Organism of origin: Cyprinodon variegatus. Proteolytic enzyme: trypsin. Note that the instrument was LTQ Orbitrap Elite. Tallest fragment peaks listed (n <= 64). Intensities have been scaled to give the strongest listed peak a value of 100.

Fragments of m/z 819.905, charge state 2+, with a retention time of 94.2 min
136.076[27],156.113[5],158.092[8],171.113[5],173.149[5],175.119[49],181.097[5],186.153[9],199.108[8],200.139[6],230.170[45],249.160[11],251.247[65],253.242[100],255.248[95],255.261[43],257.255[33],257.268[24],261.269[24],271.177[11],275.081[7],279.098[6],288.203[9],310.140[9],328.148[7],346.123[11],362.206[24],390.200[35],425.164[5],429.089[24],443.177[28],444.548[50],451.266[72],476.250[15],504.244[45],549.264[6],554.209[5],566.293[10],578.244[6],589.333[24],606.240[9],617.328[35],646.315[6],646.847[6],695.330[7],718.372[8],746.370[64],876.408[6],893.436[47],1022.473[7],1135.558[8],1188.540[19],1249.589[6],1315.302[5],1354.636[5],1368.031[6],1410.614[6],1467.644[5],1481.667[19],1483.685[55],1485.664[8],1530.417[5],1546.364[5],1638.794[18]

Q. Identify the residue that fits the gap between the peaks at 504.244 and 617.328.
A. The distance between the peaks is 113.084, which fits the residue mass of leucine or isoleucine (L/I), 113.084.

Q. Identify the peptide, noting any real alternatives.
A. [+229.1629]-C[+57.0215]NIEPTEDYIR
Conf.: 99%

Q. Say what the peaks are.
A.
- imm. Y, 136.076
- y1-NH3+, 158.092
- y1+, 175.119
- whole tag, 230.170
- y2-NH3+, 271.177
- y2+, 288.203
- int(EPT-H2O), 310.140
- int(EPT), 328.148
- int(TED), 346.123
- a1+, 362.206
- b1+, 390.200
- int(PTED), 443.177
- y3+, 451.266
- a2+, 476.250
- b2+, 504.244
- y4-NH3+, 549.264
- y4+, 566.293
- a3+, 589.333
- int(PTEDY), 606.240
- b3+, 617.328
- y5+, 695.330
- a4+, 718.372
- b4+, 746.370
- y7-NH3+, 876.408
- y7+, 893.436
- y8+, 1022.473
- y9+, 1135.558
- b8+, 1188.540
- parent+, 1638.794

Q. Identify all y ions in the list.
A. y1, y2, y3, y4, y5, y7, y8 and y9.

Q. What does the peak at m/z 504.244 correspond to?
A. m/z 504.244 corresponds to b2+, i.e. the first 2 residues (CN), charge 1+.

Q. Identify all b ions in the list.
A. b1, b2, b3, b4 and b8.

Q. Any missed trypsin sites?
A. Zero.